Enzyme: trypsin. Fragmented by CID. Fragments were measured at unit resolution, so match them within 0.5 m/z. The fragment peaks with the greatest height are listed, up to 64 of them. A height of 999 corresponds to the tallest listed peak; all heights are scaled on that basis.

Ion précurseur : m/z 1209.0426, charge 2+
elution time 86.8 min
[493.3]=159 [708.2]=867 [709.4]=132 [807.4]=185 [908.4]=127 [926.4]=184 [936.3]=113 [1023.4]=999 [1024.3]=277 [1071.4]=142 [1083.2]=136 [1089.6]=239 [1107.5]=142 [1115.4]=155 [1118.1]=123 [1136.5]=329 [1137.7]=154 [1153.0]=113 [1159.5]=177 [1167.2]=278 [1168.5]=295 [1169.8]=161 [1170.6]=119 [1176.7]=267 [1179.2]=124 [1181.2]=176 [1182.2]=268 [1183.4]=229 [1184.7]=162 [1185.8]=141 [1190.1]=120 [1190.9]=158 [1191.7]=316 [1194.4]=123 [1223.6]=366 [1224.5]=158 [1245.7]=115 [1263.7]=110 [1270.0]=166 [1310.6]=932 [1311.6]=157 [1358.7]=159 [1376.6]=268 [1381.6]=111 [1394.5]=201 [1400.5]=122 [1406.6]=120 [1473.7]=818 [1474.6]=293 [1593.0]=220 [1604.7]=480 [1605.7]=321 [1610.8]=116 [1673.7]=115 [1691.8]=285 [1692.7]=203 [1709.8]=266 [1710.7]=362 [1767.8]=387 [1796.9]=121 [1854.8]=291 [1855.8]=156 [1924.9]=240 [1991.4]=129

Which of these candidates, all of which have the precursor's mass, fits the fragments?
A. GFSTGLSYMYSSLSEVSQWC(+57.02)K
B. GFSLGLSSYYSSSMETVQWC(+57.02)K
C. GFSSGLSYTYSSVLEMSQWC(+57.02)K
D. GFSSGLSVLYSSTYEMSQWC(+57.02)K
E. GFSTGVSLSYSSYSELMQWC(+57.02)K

A, sequence GFSTGLSYMYSSLSEVSQWC(+57.02)K.

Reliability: confident
Assigned peaks: 493.3 is y(3), 708.2 is y(5), 709.4 is y(5) M+1, 807.4 is y(6), 926.4 is b(9)-18, 936.3 is y(7), 1023.4 is y(8), 1024.3 is y(8) M+1, 1107.5 is b(10), 1136.5 is y(9), 1137.7 is y(9) M+1, 1194.4 is b(11), 1223.6 is y(10), 1224.5 is y(10) M+1, 1310.6 is y(11), 1311.6 is y(11) M+1, 1376.6 is b(13)-18, 1394.5 is b(13), 1473.7 is y(12), 1474.6 is y(12) M+1, 1604.7 is y(13), 1605.7 is y(13) M+1, 1610.8 is b(15), 1691.8 is b(16)-18, 1692.7 is b(16)-18 M+1, 1709.8 is b(16), 1767.8 is y(14), 1796.9 is b(17), 1854.8 is y(15), 1855.8 is y(15) M+1, 1924.9 is b(18)